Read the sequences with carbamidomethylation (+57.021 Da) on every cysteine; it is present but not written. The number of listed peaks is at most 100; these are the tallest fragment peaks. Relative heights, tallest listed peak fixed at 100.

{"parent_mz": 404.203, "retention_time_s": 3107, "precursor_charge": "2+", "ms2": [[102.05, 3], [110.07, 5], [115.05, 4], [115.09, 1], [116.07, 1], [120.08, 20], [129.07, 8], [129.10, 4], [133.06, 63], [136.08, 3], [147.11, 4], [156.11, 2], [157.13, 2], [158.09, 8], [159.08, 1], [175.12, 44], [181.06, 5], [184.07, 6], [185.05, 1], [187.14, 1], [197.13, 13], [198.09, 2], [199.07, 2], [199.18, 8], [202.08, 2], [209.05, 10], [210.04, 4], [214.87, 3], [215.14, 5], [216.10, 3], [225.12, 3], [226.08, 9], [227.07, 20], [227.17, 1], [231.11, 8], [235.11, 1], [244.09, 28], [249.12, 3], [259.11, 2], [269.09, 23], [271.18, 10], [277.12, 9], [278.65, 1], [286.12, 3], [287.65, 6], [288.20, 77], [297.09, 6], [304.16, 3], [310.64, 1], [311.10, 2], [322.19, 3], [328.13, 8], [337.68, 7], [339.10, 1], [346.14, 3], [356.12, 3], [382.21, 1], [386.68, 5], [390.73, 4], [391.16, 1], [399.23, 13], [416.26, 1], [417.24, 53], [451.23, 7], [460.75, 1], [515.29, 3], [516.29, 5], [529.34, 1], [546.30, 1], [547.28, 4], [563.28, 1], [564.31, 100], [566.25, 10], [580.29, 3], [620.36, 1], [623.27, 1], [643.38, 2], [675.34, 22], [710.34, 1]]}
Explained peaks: 175.12 [y1 +R]; 304.16 [y2 +E]; 417.24 [y3 +I]; 564.31 [y4 +F]; 244.09 [b3 +DGA]; 391.16 [b4 +F]; 158.09 [y1-17]; 399.23 [y3-18]; 546.30 [y4-18]; 547.28 [y4-17]; 675.34 [y6-17]; 337.68 [y6-18^2]; 226.08 [b3-18]; 216.10 [a3]; 129.07 [internal-GA]; 102.05 [imm(E)]; 120.08 [imm(F)]
Peptide: DGAFIER
ID confidence: fair

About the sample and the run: The proteins were cleaved with trypsin. Run on Q Exactive HF.